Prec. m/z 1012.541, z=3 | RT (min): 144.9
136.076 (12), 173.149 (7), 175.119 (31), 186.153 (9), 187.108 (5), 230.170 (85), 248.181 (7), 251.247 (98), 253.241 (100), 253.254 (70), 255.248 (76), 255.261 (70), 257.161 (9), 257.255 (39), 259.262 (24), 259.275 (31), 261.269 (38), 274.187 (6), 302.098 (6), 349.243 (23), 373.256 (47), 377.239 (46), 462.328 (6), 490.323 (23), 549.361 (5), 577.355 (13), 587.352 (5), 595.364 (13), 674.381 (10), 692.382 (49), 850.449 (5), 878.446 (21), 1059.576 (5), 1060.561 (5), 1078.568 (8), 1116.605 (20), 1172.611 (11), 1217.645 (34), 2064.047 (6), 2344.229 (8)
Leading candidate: [+229.1629]-FLSN[+0.9840]GELSYGYK[+229.1629]TGSAQVSVDVVR
Reliability: high
Mods: a TMT 6/10/11-plex tag on the N-terminus, deamidation on N4 and a TMT 6/10/11-plex tag on K12 | Formula: C130[13C]8H217N31[15N]2O43 | Monoisotopic mass: 3034.6017 Da | Explained intensity: 46% | Backbone bonds with an ion: 15 of 23 | Precursor neutral mass: 3034.601 Da
Ion assignments: whole tag (230.170), b4 (692.382), y3 (373.256), b1 (377.239), y12 (1217.645), y1 (175.119), a1 (349.243), b2 (490.323), b6 (878.446), y11 (1116.605), b3 (577.355), imm Y (136.076), y20^2 (1172.611), y6 (674.381), y2-17 (257.161), y20 (2344.229), b8 (1078.568), a2 (462.328), b15 (2064.047), y2 (274.187), internal-N[+0.9840]GE (302.098), b8-18 (1060.561), y10 (1059.576), y5 (587.352), a3 (549.361), a6 (850.449)

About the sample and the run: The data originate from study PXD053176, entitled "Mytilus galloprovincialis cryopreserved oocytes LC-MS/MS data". This one is from Mytilus galloprovincialis. Recorded for this sample: material: oocytes; multiplexed conditions: seawater control, DMSO 1.5 M, ethylene glycol 1.5 M, each cryoprotectant with flash freezing or monitored slow freezing; fraction: 8. Digestion protease: trypsin. Instrument = LTQ Orbitrap Elite.